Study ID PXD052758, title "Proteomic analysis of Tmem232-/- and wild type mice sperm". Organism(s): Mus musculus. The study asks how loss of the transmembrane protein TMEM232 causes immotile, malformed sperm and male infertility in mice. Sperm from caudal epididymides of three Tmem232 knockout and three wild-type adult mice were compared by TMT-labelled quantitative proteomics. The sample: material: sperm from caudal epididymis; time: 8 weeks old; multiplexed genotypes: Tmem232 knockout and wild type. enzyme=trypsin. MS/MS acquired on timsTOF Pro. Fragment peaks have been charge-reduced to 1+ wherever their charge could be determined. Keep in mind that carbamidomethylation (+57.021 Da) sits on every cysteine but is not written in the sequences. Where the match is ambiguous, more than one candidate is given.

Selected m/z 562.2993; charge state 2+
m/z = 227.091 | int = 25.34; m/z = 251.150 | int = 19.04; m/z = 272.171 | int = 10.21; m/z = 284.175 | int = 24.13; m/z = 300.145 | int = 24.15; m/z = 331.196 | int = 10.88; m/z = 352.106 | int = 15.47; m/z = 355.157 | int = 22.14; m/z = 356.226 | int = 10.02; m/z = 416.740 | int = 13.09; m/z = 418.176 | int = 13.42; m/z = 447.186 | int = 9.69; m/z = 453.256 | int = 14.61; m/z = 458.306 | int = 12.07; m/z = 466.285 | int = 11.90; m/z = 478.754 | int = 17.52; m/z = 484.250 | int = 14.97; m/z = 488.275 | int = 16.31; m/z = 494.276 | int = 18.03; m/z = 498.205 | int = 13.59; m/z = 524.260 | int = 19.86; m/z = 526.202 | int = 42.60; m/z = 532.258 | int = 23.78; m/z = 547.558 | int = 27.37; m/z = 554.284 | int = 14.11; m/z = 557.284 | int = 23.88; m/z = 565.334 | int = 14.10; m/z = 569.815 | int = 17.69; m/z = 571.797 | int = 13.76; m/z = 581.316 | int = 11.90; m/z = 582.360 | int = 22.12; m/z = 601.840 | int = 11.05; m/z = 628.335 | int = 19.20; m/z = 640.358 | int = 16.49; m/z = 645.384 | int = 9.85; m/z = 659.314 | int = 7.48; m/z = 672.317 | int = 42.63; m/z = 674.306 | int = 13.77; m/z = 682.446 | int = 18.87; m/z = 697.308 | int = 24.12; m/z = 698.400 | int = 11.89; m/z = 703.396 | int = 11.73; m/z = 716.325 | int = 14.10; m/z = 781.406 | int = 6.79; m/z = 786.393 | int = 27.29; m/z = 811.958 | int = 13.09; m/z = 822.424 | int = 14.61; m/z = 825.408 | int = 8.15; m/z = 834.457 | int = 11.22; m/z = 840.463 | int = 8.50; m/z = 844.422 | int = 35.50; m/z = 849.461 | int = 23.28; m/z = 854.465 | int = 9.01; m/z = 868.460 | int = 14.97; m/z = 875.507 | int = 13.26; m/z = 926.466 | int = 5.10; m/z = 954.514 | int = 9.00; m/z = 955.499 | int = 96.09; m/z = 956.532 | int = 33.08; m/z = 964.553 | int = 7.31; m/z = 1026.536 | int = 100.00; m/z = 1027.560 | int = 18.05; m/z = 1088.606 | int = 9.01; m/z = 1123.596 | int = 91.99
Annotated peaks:
526.202 internal DCLH
557.284 y4
672.317 y5
955.499 y8
1026.536 y9
1123.596 parent
Match: PALGIDCLHK 99%
Elemental formula: C49H82N14O14S; Calculated monoisotopic mass: 1122.5856 Da; Precursor error: -1.3 ppm; Share of listed intensity explained: 30%; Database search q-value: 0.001; Protein: T-complex protein 1 subunit epsilon (Cct5, P80316); Location: 487-496; Neutral mass: 1122.584 Da; Specificity: one end was not made by the enzyme; Order taken from the database: L3-I5, C7-K10